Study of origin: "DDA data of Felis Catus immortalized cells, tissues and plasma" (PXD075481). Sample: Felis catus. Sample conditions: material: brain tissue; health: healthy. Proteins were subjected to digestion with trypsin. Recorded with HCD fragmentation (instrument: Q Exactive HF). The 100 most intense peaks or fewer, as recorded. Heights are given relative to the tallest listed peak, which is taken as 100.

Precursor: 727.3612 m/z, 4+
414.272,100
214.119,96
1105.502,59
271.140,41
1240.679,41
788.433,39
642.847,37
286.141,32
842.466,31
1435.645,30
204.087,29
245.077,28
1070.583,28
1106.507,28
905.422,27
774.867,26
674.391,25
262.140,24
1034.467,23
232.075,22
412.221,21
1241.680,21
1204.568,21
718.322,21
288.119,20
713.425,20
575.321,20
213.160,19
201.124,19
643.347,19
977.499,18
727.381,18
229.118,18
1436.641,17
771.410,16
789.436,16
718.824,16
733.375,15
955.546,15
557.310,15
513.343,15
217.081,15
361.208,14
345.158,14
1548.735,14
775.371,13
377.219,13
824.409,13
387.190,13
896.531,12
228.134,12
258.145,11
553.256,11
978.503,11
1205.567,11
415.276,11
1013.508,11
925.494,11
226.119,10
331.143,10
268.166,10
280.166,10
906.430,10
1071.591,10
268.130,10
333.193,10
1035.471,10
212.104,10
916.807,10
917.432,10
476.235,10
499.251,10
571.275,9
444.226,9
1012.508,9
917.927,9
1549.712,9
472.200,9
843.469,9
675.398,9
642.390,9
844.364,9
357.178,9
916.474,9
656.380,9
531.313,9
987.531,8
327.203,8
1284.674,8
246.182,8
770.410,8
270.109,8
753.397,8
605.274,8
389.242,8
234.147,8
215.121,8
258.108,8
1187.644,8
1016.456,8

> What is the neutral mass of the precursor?
2905.416 Da, from (m/z − 1.00728) × 4.

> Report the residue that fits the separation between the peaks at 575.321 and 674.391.
The match is valine (V): gap 99.070, residue mass 99.068.

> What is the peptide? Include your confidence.
KTFPTVNPSTGEVICQVAEGDKEDVDK [99%]

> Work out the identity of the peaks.
262.140	y2
361.208	y3
476.235	y4
605.274	y5
733.375	y6
905.422	y8
1034.467	y9
1105.502	y10
553.256	y10^2+
1204.568	y11
1435.645	y13
718.322	y13^2+
1548.735	y14
774.867	y14^2+
824.409	y15^2+
917.432	y17^2+
377.219	b3
575.321	b5
674.391	b6
788.433	b7
1016.456	y9-H2O
557.310	b5-H2O
656.380	b6-H2O
771.410	b7-NH3
258.108	internal-AEG
268.130	internal-PST-H2O
270.109	internal-TGE-H2O
286.141	internal-PST
288.119	internal-TGE
331.143	internal-CQV
345.158	internal-ICQ
357.178	internal-VAEG
387.190	internal-TGEV
412.221	internal-PTVN
444.226	internal-VICQ
571.275	internal-PSTGEV
675.398	b6 13C
718.824	y13^2+ 13C
775.371	y14^2+ 13C
789.436	b7 13C
906.430	y8 13C
917.927	y17^2+ 13C
1035.471	y9 13C
1106.507	y10 13C
1205.567	y11 13C
1436.641	y13 13C

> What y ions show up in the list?
y2, y3, y4, y5, y6, y8, y9, y10, y11, y13, y14, y15 and y17.